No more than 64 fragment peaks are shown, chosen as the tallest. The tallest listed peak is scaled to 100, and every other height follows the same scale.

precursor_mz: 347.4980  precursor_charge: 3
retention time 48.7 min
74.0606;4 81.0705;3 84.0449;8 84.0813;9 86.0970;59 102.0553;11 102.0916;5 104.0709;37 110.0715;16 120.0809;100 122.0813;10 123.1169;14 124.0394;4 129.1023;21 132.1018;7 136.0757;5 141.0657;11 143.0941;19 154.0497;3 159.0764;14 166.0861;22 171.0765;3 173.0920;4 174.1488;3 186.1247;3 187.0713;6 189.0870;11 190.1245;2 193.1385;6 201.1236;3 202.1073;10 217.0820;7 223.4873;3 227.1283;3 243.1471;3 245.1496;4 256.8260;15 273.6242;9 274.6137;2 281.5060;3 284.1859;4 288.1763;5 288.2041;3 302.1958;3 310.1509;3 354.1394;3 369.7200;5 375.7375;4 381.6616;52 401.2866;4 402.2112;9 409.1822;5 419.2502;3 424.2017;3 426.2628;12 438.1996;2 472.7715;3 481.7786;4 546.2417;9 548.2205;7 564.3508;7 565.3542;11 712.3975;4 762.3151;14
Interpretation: SEHGHVDLF - 0.99
PTMs: none
Molecular formula: C46H65N13O15
Error: -0.1 ppm
Explained intensity: 48%
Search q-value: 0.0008
Source protein: Serine/threonine-protein kinase ATR (ATR, Q13535)
Species: Homo sapiens
Identified fragments: 166.0861 y(1)+ | 217.0820 b(2)+ | 354.1394 b(3)+ | 548.2205 b(5)+ | 274.6137 b(5)++ | 762.3151 b(7)+ | 381.6616 b(7)++ | 438.1996 b(8)++ | 189.0870 a(2)+ | 409.1822 internal GHVD | 84.0449 imm. E-H2O | 86.0970 imm. L/I | 102.0553 imm. E | 110.0715 imm. H | 120.0809 imm. F

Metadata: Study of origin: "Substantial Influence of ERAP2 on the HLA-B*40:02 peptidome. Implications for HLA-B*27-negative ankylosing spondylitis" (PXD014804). Sample from Homo sapiens. The sample: strain: HMy2.C1R transfected with HLA-B*40:02; material: B lymphoblastoid cells; extract: HLA class I-bound peptides (W6/32 immunoaffinity, acid elution). Digestion: none; peptides measured without protease treatment. Spectra were recorded on Q Exactive using HCD fragmentation.